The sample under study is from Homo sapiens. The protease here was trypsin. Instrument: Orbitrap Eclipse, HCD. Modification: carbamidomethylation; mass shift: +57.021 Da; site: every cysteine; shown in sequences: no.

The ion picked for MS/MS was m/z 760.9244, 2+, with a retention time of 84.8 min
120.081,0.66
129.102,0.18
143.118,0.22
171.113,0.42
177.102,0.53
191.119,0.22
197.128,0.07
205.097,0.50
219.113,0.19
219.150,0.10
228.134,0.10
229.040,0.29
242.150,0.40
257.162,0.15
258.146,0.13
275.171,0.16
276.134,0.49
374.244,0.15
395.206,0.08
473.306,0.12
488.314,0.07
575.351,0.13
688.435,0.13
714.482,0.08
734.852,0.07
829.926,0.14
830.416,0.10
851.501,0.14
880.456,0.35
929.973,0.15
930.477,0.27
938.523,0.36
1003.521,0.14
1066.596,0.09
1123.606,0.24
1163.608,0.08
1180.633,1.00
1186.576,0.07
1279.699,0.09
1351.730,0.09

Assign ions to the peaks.
488.314 y4 | 575.351 y5 +S | 688.435 y6 +L | 851.501 y7 +Y | 938.523 y8 +S | 1066.596 y9 +Q | 1123.606 y10 +G | 1180.633 y11 +G | 1279.699 y12 +V | 171.113 b2 +VA | 242.150 b3 +A | 1163.608 y11-NH3 | 143.118 a2 | 228.134 int(AVG)

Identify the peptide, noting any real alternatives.
1. VAAVGGQSYLSSILR, very high, 99%